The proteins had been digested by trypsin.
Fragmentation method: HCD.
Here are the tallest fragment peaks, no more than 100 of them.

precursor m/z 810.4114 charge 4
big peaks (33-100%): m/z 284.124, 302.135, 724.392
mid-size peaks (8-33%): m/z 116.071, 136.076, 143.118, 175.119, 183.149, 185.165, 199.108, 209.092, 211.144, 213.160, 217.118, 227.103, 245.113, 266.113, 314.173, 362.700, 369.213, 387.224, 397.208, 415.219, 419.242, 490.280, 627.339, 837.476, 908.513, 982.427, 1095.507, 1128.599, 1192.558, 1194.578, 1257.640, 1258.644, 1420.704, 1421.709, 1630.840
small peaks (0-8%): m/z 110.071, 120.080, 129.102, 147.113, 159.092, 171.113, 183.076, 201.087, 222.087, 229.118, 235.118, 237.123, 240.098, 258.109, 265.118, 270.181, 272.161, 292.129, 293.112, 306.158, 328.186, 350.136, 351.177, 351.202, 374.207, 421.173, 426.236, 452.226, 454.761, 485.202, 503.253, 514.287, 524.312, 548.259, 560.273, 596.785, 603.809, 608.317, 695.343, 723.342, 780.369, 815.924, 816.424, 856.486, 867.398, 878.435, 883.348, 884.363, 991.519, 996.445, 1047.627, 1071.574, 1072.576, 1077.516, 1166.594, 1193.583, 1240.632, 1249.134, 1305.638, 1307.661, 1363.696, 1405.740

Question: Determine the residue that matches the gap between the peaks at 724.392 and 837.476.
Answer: The interval measures 113.084 and matches leucine or isoleucine (L/I), residue mass 113.084.

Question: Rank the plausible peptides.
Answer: [Acetyl]-TTGIVLDSGDGVTHNVPIYEGYALPHAIMR, 99%

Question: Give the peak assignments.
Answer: 724.39 y6, 302.14 b3, 284.12 b3-H2O, 136.08 imm Y, 1128.60 y10, 415.22 b4, 908.51 y8, 362.70 y6++, 837.48 y7, 1630.84 y14, 227.10 b2-H2O, 217.12 a2, 185.17 int IV-CO, 387.22 a4, 1258.64 y11 iso1, 1257.64 y11, 397.21 b4-H2O, 1421.71 y12 iso1, 1420.70 y12, 490.28 y4, 143.12 int GI-CO, 245.11 b2, 419.24 y3, 314.17 y5++, 211.14 int PI, 627.34 y5, 116.07 a1, 183.15 int PI-CO, 175.12 y1, 213.16 int IV, 1072.58 y9 iso1, 171.11 int GI, 514.29 b5, 1071.57 y9, 270.18 int GIV, 235.12 int PH, 816.42 y14++ iso1, 350.14 int YEG, 328.19 int VLD, 815.92 y14++, 293.11 int YE, 374.21 int PIY, 265.12 int YE-CO, 560.27 int PIYEG, 229.12 int LD, 306.16 y2, 454.76 y8++, 452.23 int VTHN, 503.25 int PIYE, 110.07 imm H, 351.18 int HNV, 292.13 int GYA, 272.16 int TGI, 421.17 int EGYA

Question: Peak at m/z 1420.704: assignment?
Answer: The ion y12 accounts for m/z 1420.704: the last 12 residues (YEGYALPHAIMR), charge 1+.

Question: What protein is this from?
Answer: Actin, alpha skeletal muscle (ACTA1, P68133), residues 150 to 179; number of other genes with the same peptide: 3.